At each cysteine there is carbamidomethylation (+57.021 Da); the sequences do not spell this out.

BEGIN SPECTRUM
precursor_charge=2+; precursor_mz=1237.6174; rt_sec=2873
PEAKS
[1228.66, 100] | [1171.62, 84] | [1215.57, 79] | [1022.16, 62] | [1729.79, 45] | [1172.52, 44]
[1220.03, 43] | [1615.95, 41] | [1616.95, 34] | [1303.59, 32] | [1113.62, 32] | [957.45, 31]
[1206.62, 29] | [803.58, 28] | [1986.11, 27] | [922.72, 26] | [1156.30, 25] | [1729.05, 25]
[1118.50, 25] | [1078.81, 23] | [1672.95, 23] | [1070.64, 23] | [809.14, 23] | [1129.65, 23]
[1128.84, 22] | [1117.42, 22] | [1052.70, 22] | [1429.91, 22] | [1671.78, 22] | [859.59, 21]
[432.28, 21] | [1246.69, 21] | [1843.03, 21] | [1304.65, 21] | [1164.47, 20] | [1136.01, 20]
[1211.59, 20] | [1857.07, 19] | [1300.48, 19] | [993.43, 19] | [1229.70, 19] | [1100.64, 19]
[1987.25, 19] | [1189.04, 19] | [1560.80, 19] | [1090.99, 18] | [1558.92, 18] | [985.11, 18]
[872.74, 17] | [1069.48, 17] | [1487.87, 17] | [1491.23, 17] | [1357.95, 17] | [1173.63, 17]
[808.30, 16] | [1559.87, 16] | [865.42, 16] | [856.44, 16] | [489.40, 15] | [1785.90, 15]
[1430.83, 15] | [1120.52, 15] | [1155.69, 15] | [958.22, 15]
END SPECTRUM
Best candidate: unknown

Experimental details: Derived from Mus musculus. Recorded for this sample: strain: C57BL/6J; material: soleus muscle; treatment: hindlimb unloading. Enzyme used for proteolysis: trypsin. Spectra were acquired on LTQ Orbitrap Elite. MS2 resolution: low (0.5 m/z tolerance).